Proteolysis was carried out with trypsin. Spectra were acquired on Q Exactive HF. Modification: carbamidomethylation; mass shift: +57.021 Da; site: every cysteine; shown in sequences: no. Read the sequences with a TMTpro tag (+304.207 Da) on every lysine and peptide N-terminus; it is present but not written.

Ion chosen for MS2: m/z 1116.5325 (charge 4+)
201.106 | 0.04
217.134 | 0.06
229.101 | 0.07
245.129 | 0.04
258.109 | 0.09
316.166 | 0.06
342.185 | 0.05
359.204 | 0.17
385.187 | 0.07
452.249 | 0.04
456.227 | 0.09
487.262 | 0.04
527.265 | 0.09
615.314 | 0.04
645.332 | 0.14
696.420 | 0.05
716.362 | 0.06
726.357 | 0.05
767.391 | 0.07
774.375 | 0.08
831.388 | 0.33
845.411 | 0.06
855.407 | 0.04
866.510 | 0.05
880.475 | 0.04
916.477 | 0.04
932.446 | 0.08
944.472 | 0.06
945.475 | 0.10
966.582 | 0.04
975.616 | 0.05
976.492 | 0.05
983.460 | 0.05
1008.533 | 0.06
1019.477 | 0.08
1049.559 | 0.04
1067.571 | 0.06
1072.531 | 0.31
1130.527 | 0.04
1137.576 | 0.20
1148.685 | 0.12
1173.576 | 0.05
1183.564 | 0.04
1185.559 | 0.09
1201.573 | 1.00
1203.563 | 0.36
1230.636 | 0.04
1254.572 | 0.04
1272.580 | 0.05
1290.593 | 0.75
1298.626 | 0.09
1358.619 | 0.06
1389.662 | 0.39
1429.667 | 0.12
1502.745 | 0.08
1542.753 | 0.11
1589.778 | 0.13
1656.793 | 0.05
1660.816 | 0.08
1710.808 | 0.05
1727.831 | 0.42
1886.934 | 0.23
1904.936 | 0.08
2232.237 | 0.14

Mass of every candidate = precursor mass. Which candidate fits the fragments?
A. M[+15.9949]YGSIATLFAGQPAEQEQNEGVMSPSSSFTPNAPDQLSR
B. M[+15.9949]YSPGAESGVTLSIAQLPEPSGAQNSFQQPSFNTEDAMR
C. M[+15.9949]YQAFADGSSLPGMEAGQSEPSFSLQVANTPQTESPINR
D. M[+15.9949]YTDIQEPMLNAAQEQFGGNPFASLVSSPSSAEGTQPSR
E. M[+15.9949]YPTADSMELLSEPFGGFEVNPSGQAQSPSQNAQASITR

D, i.e. M[+15.9949]YTDIQEPMLNAAQEQFGGNPFASLVSSPSSAEGTQPSR. b and y ion matches: 2 for A, 3 for B, 3 for C, 26 for D and 3 for E.

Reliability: 98%
Explained peaks:
* 1201.57 = b7
* 1290.59 = y13
* 1727.83 = b12
* 1389.66 = y14
* 1203.56 = y12
* 831.39 = b4
* 1072.53 = b6
* 1886.93 = y19-H2O
* 1137.58 = b7-CH4SO
* 359.20 = y3
* 645.33 = y6
* 1589.78 = y16
* 1429.67 = b9
* 1542.75 = b10
* 258.11 = int(QE)
* 1185.56 = y12-H2O
* 527.27 = int(PMLNA)
* 456.23 = int(PMLN)
* 1298.63 = b8
* 774.38 = y7
* 1019.48 = y10
* 1502.75 = y15
* 1904.94 = y19
* 1660.82 = y17
* 932.45 = y9
* 229.10 = int(PM)
* 767.39 = b4-CH4SO
* 1008.53 = b6-CH4SO
* 716.36 = b3
* 944.47 = b5
* 217.13 = int(PF-CO)
* 316.17 = int(PFA)
* 845.41 = y8
* 1272.58 = y13-H2O
* 1656.79 = b11
* 1710.81 = b12-NH3
* 342.19 = int(PML)
* 1173.58 = a7
* 201.11 = int(PM-CO)
* 245.13 = int(PF)
* 880.48 = b5-CH4SO
* 452.25 = b1
* 1183.56 = b7-H2O
* 916.48 = a5
* 615.31 = b2
* 487.26 = y4